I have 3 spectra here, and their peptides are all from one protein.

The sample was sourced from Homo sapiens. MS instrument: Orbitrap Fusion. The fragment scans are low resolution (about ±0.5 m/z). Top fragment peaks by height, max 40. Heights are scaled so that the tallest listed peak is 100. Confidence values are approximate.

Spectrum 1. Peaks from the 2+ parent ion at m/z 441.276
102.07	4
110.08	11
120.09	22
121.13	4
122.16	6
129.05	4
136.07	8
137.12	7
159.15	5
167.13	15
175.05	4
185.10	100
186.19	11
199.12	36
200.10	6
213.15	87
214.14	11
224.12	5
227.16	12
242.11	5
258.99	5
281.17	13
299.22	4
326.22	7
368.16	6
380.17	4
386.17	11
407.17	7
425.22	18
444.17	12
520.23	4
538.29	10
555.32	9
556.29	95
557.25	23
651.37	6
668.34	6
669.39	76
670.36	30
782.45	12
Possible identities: {"VLIIGSGGR[Label:13C(6)15N(4)]": "99%"}
Ion assignments: 167.13 -> y1-H2O; 185.10 -> y1 or a2; 213.15 -> b2; 224.12 -> y2-H2O; 242.11 -> y2; 281.17 -> y3-H2O; 299.22 -> y3; 326.22 -> b3; 368.16 -> y4-H2O; 386.17 -> y4; 425.22 -> y5-H2O; 538.29 -> y6-H2O; 555.32 -> a6; 556.29 -> y6; 557.25 -> y6 isotope; 651.37 -> y7-H2O; 669.39 -> y7; 670.36 -> y7 isotope; 782.45 -> y8

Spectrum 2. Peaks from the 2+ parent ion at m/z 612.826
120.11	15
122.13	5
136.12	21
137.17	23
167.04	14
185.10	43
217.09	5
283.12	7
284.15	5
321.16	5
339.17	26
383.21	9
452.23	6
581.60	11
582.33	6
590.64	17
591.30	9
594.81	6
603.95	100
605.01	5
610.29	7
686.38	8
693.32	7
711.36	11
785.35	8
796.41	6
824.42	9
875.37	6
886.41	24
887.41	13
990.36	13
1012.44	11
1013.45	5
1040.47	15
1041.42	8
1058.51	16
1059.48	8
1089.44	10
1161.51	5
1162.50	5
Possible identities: {"R[Label:13C(6)15N(4)]GDTVATLSER[Label:13C(6)15N(4)]": "99%"}
Ion assignments: 167.04 -> y1-H2O; 185.10 -> y1; 321.16 -> b3-H2O; 339.17 -> b3; 383.21 -> y3-H2O; 582.33 -> a6; 603.95 -> parent-H2O 2+; 610.29 -> b6; 686.38 -> y6; 693.32 -> b7-H2O; 711.36 -> b7; 785.35 -> y7; 796.41 -> a8; 824.42 -> b8; 886.41 -> y8; 887.41 -> y8 isotope; 1040.47 -> b10; 1041.42 -> b10 isotope; 1058.51 -> y10; 1059.48 -> y10 isotope

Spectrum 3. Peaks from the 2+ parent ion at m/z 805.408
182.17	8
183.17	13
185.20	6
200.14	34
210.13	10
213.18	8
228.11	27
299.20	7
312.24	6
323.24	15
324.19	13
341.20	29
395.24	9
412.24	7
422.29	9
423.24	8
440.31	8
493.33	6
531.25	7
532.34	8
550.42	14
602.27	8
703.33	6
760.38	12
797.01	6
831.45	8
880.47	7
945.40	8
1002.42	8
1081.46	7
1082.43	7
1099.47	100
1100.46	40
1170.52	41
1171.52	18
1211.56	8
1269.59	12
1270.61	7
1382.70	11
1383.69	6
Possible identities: {"QVLVAPGNAGTAC[Carbamidomethyl]SEK[Label:13C(6)15N(2)]": "99%"}
Ion assignments: 200.14 -> a2; 210.13 -> b2-H2O; 228.11 -> b2; 323.24 -> b3-H2O; 341.20 -> b3; 412.24 -> a4; 422.29 -> b4-H2O; 440.31 -> b4; 493.33 -> b5-H2O; 531.25 -> y4; 550.42 -> y11 2+; 602.27 -> y5; 703.33 -> y6; 760.38 -> y7; 831.45 -> y8; 945.40 -> y9; 1002.42 -> y10; 1081.46 -> y11-H2O; 1082.43 -> y11-NH3; 1099.47 -> y11; 1100.46 -> y11 isotope; 1170.52 -> y12; 1171.52 -> y12 isotope; 1211.56 -> a13; 1269.59 -> y13; 1270.61 -> y13 isotope; 1382.70 -> y14; 1383.69 -> y14 isotope

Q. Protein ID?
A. Trifunctional purine biosynthetic protein adenosine-3 (GART, P22102).

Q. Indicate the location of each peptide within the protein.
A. VLIIGSGGR (5-13), QVLVAPGNAGTACSEK (29-44), RGDTVATLSER (965-975).

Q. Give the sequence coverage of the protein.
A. Covered: 36 of 1010 residues = 4%.